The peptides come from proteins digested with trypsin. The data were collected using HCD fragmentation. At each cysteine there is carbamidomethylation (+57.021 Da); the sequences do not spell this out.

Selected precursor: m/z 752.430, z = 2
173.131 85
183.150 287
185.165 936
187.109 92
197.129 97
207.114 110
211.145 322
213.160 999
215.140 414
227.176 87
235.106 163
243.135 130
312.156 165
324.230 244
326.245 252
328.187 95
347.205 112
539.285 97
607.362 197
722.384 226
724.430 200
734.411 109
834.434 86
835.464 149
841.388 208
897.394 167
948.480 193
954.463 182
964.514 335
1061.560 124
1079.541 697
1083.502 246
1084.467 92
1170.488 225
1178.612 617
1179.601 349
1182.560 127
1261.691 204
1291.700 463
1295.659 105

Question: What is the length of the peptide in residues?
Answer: 13 residues long.

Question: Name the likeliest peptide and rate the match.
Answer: IVIVDELDFIATR [0.99]

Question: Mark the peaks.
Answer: 185.17 (a2), 213.16 (b2), 215.14 (internal EL-CO), 243.14 (internal EL), 326.25 (b3), 328.19 (internal IVD), 347.21 (y3), 607.36 (y5), 722.38 (y6), 835.46 (y7), 964.51 (y8), 1079.54 (y9), 1178.61 (y10), 1291.70 (y11)

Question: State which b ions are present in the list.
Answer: b2 and b3.

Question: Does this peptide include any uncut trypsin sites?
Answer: None.

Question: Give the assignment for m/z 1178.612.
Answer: You are looking at y10 at m/z 1178.612, which corresponds to the last 10 residues (VDELDFIATR), charge 1+.

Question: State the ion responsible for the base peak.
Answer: Ion: b2. m/z: 213.160. Corresponds to the first 2 residues (IV), charge 1+.